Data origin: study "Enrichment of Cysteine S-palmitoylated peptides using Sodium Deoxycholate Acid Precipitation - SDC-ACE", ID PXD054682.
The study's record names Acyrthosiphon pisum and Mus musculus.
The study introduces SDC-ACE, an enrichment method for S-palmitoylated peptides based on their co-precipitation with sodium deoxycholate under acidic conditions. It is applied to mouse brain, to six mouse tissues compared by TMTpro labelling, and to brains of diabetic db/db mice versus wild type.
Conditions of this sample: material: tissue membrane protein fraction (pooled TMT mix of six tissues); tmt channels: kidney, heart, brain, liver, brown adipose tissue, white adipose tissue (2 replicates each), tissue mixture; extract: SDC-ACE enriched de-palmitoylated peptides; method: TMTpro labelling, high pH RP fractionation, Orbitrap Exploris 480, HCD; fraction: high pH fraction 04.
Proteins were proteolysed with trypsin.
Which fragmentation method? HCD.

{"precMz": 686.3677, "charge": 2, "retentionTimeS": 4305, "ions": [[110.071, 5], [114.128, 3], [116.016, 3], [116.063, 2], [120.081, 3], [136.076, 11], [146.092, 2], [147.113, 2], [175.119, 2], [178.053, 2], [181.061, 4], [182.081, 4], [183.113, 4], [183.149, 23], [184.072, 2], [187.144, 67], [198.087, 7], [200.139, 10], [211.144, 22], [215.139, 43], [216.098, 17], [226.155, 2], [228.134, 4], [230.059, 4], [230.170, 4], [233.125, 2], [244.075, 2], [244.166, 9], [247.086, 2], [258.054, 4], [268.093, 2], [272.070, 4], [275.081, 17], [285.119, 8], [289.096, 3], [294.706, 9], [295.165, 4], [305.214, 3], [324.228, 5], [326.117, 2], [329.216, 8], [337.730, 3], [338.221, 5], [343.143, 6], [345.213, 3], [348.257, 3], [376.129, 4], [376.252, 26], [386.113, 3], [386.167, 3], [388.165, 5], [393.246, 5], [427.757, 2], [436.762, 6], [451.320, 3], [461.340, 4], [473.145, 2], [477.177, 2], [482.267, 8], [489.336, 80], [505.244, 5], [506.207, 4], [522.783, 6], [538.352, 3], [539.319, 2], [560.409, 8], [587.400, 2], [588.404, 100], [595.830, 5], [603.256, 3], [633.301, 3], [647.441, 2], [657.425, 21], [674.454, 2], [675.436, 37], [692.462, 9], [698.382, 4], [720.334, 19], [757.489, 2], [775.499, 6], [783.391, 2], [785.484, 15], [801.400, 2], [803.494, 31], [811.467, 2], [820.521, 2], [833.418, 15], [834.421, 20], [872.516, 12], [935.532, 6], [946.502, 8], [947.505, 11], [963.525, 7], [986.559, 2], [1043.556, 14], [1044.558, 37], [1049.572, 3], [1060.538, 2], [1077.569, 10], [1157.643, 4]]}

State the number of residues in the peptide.
9 residues.

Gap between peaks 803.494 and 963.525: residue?
The gap comes to 160.031. The residue that fits is cysteine (C) with carbamidomethylation, residue mass 160.031.

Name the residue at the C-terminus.
Tyrosine, written Y.

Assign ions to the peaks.
Y immonium 136.076 | y1 182.081 | y2 295.165 | whole tag 305.214 | a1 348.257 | SQC[+57.0215] internal 376.129 | b1 376.252 | C[+57.0215]NL internal 388.165 | a2 461.340 | b2 489.336 | a3 560.409 | b3 588.404 | a4 647.441 | b4-H2O 657.425 | b4 675.436 | a5 775.499 | b5-H2O 785.484 | b5 803.494 | a6 935.532 | b6-NH3 946.502 | b6 963.525 | a7 1049.572 | b7-NH3 1060.538 | b7 1077.569

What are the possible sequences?
[+304.2071]-ALVSQC[+57.0215]NLY [99%]

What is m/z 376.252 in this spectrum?
m/z 376.252, ion b1, the first residue (A), charge 1+.

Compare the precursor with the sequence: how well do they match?
A theoretical m/z of 686.3667 puts the error at +1.4 ppm.

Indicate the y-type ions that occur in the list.
y1 and y2.